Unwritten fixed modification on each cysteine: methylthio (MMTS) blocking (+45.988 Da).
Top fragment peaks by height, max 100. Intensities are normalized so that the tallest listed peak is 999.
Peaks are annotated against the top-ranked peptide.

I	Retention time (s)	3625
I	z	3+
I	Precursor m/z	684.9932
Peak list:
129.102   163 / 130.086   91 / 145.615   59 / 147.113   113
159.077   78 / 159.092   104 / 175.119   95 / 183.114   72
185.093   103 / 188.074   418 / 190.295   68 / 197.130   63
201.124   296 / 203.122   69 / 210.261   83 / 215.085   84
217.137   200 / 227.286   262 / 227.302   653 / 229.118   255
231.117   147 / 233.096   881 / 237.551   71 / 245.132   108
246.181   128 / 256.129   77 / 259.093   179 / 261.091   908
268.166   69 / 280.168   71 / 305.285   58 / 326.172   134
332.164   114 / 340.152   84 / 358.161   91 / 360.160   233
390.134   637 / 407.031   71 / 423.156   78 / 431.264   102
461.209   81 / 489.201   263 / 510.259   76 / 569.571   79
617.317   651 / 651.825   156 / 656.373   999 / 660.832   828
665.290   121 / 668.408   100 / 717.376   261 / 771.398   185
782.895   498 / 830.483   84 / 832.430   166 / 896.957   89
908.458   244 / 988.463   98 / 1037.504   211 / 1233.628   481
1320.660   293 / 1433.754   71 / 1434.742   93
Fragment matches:
147.113 y1
246.181 y2
431.264 y4
280.168 y5++
656.373 y6
771.398 y7
908.458 y8
1037.504 y9
1233.628 y11
617.317 y11++
1320.660 y12
660.832 y12++
1433.754 y13
717.376 y13++
782.895 y14++
832.430 y15++
896.957 y16++
261.091 b2
390.134 b3
489.201 b4
129.102 y1-H2O
130.086 y1-NH3
651.825 y12-H2O++
233.096 a2
461.209 a4
183.114 internal-IS-H2O
185.093 internal-SP
197.130 internal-PV
201.124 internal-IS
203.122 internal-VM-CO
217.137 internal-MI-CO
229.118 internal-EV
231.117 internal-VM
245.132 internal-MI
259.093 internal-EE
326.172 internal-PVE
332.164 internal-MIS
340.152 internal-EEV-H2O
358.161 internal-EEV
360.160 internal-EVM
Best candidate: MEEVMISPVEHDPQGQVK
Match confidence: high, 99%
Alternatives: none
Modified residues: none | Elemental formula: C87H141N23O30S2 | Theoretical neutral mass: 2051.9656 Da | Error: -3.8 ppm | Matched intensity: 78% | Bond coverage: 14 of 17 | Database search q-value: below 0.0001 | Neutral mass: 2051.958 Da | Stretches of unproven order: M1-E2, P8-V9, G15-Q16

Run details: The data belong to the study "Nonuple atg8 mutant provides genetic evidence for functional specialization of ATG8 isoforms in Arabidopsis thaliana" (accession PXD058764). Species: Arabidopsis thaliana. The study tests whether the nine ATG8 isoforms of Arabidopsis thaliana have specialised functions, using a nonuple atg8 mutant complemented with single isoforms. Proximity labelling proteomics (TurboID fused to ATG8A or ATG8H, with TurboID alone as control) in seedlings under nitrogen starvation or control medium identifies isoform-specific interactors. Conditions of this sample: strain: Col-0; material: seedlings, 7-day-old; extract: streptavidin pull-down of biotinylated proteins, on-bead trypsin digest. enzyme=trypsin. Note that the data were acquired on Orbitrap Exploris 480 with HCD fragmentation.